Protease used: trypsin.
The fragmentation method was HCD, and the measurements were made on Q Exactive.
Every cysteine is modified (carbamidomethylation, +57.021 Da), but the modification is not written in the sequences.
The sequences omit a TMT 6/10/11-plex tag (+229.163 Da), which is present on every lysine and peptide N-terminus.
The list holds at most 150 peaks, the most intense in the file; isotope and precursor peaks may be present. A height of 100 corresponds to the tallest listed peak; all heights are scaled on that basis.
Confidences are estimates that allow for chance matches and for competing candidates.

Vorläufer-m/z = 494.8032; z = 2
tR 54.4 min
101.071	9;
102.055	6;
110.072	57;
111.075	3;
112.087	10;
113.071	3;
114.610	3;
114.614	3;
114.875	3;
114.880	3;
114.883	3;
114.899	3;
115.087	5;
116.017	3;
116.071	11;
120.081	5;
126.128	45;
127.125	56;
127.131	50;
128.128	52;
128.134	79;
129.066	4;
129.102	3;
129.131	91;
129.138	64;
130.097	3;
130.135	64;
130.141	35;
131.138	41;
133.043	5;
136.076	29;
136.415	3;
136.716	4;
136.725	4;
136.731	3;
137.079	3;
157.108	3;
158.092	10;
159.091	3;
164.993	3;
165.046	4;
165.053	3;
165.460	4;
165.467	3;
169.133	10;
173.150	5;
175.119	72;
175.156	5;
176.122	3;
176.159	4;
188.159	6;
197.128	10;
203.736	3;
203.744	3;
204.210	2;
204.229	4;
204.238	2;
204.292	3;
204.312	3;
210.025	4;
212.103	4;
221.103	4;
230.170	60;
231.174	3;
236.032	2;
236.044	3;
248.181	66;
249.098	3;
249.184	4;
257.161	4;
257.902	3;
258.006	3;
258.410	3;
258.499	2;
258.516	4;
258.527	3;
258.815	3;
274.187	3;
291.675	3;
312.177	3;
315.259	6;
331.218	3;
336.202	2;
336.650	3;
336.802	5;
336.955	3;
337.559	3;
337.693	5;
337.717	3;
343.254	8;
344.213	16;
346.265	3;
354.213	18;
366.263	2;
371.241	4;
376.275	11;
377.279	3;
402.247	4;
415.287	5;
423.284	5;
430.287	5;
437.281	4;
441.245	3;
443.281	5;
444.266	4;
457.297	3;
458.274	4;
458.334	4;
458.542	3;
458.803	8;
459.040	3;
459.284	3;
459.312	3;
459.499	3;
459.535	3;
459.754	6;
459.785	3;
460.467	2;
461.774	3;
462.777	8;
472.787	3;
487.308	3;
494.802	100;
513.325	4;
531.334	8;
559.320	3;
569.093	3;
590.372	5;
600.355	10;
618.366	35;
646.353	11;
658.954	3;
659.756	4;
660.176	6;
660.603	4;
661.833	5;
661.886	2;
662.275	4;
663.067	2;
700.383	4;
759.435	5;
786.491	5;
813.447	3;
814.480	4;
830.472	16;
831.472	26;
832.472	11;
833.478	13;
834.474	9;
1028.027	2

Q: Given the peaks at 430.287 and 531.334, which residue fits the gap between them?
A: The spacing of 101.047 matches threonine (T), whose residue mass is 101.048.

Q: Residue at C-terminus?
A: That is arginine (R).

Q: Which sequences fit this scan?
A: {"LSTSPVR": 0.99}

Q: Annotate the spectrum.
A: y_1 +R 175.119, y_2 +V 274.187, y_3 +P 371.241, y_4 +S 458.274, y_5 +T 559.320, y_6 +S 646.353, b_1 +L 343.254, b_2 +S 430.287, b_3 +T 531.334, b_4 +S 618.366, b_6 +PV 814.480, y_1-18 157.108, y_1-17 158.092, y_2-17 257.161, y_3-17 354.213, y_4-17 441.245, b_3-18 513.325, b_4-18 600.355, a_1 315.259, a_4 590.372, a_6 786.491, parent^2 494.802, immonium R-17 112.087, intact tag 230.170, tag reporter 126.128, tag reporter 127.125, tag reporter 127.131, tag reporter 128.128, tag reporter 128.134, tag reporter 129.131, tag reporter 129.138, tag reporter 130.135, tag reporter 130.141, tag reporter 131.138, y_1 13C 176.122, intact tag 13C 231.174